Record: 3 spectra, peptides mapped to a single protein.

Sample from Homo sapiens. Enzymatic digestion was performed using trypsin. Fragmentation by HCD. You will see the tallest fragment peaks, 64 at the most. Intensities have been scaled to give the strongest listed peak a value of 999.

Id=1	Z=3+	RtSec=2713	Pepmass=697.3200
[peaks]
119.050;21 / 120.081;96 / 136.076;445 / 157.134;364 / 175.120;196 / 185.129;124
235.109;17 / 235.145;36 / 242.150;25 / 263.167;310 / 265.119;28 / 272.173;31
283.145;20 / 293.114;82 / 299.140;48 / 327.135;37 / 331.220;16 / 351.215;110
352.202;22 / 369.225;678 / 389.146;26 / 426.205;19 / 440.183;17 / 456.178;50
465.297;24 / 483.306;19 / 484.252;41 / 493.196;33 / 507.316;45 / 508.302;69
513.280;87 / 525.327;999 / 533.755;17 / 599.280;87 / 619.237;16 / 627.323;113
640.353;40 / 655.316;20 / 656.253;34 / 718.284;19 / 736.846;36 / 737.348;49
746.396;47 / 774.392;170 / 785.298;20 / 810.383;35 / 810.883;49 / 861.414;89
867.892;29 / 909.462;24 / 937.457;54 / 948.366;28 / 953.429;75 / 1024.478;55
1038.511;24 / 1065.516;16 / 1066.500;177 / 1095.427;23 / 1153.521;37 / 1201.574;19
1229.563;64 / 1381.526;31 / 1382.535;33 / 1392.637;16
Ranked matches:
1. RALGN(deam)NFYEYYVDDPPR, 85%
Annotated peaks: 369.225 -> y_3 | 136.076 -> imm Y | 157.134 -> internal AL-CO | 175.120 -> y_1 | 1066.500 -> b_9 | 774.392 -> b_7 | 185.129 -> internal AL | 627.323 -> b_6 | 351.215 -> y_3-H2O | 120.081 -> imm F | 861.414 -> y_7 | 513.280 -> b_5 | 599.280 -> y_5 | 293.114 -> internal YE | 1229.563 -> b_10 | 1024.478 -> y_8 | 937.457 -> b_8 | 456.178 -> internal YEY | 737.348 -> b_12-H2O++ | 299.140 -> internal YY-CO | 746.396 -> a_7 | 484.252 -> y_4 | 1153.521 -> y_9 | 327.135 -> internal YY | 493.196 -> internal YVDD | 272.173 -> y_2 | 265.119 -> internal YE-CO | 242.150 -> internal ALG | 909.462 -> a_8 | 1038.511 -> a_9 | 352.202 -> y_3-NH3 | 426.205 -> internal YYV | 1201.574 -> a_10 | 440.183 -> internal FYE | 533.755 -> b_9++ | 1392.637 -> b_11

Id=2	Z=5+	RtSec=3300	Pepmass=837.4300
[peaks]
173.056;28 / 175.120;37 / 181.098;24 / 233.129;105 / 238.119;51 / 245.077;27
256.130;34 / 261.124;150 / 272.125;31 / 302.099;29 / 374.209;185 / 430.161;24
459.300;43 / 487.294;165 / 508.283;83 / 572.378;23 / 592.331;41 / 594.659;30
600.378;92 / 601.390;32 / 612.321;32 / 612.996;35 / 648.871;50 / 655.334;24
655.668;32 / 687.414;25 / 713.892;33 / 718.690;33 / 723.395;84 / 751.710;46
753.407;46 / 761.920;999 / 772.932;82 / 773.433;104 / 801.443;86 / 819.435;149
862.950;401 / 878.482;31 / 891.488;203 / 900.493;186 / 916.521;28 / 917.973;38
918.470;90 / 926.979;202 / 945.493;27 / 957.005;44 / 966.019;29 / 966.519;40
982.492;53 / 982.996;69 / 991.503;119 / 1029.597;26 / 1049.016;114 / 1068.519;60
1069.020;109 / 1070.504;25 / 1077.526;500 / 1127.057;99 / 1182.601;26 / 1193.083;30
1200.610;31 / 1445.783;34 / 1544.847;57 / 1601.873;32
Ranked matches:
1. PYLLISTQIRMEVGPTMVGDEQSDPELMQHLGASKRR, 99%
Annotated peaks: 761.920 -> y_13++ | 1077.526 -> y_19++ | 862.950 -> y_15++ | 891.488 -> b_16-H2O++ | 926.979 -> y_16++ | 900.493 -> b_16++ | 374.209 -> b_3 | 487.294 -> b_4 | 261.124 -> b_2 | 819.435 -> y_14++ | 991.503 -> y_17++ | 1049.016 -> y_18++ | 1069.020 -> y_19-NH3++ | 233.129 -> a_2 | 773.433 -> b_13++ iso1 | 1127.057 -> y_20++ | 600.378 -> b_5 | 918.470 -> y_16-NH3++ | 801.443 -> b_14++ | 723.395 -> b_12++ | 508.283 -> y_13+++ | 772.932 -> b_13++ | 982.996 -> y_17-NH3++ | 1068.519 -> y_19-H2O++ | 1544.847 -> b_13 | 982.492 -> y_17-H2O++ | 238.119 -> internal GPT-H2O | 648.871 -> y_11++ | 751.710 -> y_20+++ | 753.407 -> y_13-NH3++ | 957.005 -> b_17-H2O++ | 459.300 -> a_4 | 592.331 -> y_10++ | 966.519 -> b_17++ iso1 | 917.973 -> y_16-H2O++ | 175.120 -> y_1 | 1445.783 -> b_12 | 256.130 -> internal GPT | 718.690 -> y_19+++ | 1601.873 -> b_14 | 272.125 -> internal VGD | 302.099 -> internal GDE | 966.019 -> b_17++ | 916.521 -> b_8 | 173.056 -> internal GD | 245.077 -> internal DE | 1029.597 -> b_9 | 687.414 -> b_6 | 430.161 -> internal GDEQ

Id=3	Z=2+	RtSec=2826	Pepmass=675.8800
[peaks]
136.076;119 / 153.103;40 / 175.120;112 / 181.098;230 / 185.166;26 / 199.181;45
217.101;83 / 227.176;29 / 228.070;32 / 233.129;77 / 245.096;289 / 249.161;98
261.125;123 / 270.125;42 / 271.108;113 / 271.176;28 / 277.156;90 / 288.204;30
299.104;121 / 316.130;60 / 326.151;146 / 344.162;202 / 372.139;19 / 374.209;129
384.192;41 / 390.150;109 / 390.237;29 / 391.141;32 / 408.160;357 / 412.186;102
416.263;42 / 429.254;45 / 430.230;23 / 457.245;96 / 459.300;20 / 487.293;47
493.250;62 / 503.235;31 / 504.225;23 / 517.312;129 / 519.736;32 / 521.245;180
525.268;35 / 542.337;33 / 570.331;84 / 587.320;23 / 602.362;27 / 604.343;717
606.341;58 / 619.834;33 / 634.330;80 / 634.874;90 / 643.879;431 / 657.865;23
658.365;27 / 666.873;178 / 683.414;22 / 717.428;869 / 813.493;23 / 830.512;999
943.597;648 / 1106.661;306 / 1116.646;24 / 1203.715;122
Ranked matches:
1. M(ox)PYLLISTQIR, 99%
Annotated peaks: 830.512 -> y_7 | 717.428 -> y_6 | 604.343 -> y_5 | 943.597 -> y_8 | 643.879 -> parent-CH4SO++ | 408.160 -> b_3 | 1106.661 -> y_9 | 245.096 -> b_2 | 181.098 -> b_2-CH4SO | 344.162 -> b_3-CH4SO | 521.245 -> b_4 | 666.873 -> parent-H2O++ | 374.209 -> internal PYL | 517.312 -> y_4 | 261.125 -> internal PY | 1203.715 -> y_10 | 136.076 -> imm Y | 175.120 -> y_1 | 390.150 -> b_3-H2O | 249.161 -> internal YL-CO | 457.245 -> b_4-CH4SO | 277.156 -> internal YL | 570.331 -> b_5-CH4SO | 217.101 -> a_2 | 634.330 -> b_5 | 233.129 -> internal PY-CO | 493.250 -> a_4 | 487.293 -> internal PYLL | 199.181 -> internal LL-CO | 416.263 -> y_3 | 503.235 -> b_4-H2O | 288.204 -> y_2 | 227.176 -> internal LL | 271.176 -> y_2-NH3 | 602.362 -> y_10++ | 430.230 -> internal ISTQ | 813.493 -> y_7-NH3 | 587.320 -> y_5-NH3 | 683.414 -> b_6-CH4SO

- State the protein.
  GTP cyclohydrolase 1 feedback regulatory protein (GCHFR, P30047).

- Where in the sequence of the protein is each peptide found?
  MPYLLISTQIR (1-11), PYLLISTQIRMEVGPTMVGDEQSDPELMQHLGASKRR (2-38), RALGNNFYEYYVDDPPR (38-54).

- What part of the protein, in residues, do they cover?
  64%, that is 54 of 84 residues.